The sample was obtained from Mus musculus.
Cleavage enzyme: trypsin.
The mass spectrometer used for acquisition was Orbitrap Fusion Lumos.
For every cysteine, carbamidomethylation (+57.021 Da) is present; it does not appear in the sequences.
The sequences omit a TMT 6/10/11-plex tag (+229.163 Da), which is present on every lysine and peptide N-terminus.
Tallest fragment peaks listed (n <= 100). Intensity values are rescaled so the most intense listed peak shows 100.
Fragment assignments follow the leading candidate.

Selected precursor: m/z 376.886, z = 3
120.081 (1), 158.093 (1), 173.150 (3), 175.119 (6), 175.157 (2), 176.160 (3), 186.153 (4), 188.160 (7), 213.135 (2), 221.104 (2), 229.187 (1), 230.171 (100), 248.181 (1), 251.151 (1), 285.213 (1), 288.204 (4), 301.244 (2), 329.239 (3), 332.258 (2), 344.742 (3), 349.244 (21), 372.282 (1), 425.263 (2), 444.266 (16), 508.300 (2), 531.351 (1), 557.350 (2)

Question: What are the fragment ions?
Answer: 158.093 (y1-NH3), 175.119 (y1), 213.135 (y3 2+), 230.171 (cleaved tag), 288.204 (y2), 301.244 (a1), 329.239 (b1), 425.263 (y3), 444.266 (b2), 508.300 (y4-CH4SO), 557.350 (b3)

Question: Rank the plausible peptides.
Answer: VDLM(ox)HLR [confident, 99%]